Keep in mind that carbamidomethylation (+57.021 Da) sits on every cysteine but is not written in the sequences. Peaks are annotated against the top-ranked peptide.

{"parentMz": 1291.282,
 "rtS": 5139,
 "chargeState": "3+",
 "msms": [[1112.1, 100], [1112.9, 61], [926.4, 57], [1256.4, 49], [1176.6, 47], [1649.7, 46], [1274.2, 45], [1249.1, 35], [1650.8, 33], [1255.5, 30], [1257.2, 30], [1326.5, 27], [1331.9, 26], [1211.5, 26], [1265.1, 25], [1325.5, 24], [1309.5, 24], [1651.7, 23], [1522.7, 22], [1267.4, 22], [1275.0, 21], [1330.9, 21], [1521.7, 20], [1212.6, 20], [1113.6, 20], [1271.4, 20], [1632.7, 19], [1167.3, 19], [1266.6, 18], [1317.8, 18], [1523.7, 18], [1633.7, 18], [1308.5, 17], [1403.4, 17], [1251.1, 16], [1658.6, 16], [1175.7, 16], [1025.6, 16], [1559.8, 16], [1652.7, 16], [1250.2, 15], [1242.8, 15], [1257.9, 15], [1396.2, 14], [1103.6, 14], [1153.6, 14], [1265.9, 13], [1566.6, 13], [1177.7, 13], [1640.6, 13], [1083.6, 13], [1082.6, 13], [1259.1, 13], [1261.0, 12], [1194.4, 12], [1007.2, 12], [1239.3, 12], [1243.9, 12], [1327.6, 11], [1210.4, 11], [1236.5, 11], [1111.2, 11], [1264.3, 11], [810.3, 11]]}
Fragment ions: y_19 2+ 1112.1; b_14 1649.7; y_22 2+ 1274.2; b_14 isotope 1650.8; y_11 1255.5; b_10 1211.5; b_11 1325.5; b_22 2+ 1309.5; y_23 2+ 1330.9; b_13 1521.7; b_10 isotope 1212.6; b_14-NH3 1632.7; b_14-NH3 isotope 1633.7; b_11-NH3 1308.5; b_9 1082.6; y_7 810.3
Shortlist:
1. QLETVRELLENPVQPINDMSYFGCLDSVM(+15.99)ENSK	strong, 85%
2. QLETVRELLENPVQPINDM(+15.99)SYFGCLDSVMENSK	very weak, 5%
The site of the modification is ambiguous.
Modified residues: oxidation on M29
Elemental formula: C165H263N43O58S3
Calculated mass: 3870.8114 Da
Intensity explained: 33%
Backbone bonds with an ion: 7 of 32
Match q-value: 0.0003
Precursor neutral mass: 3870.824 Da

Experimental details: Protease: trypsin. The data were collected using CID fragmentation. Fragment tolerance: 0.5 m/z.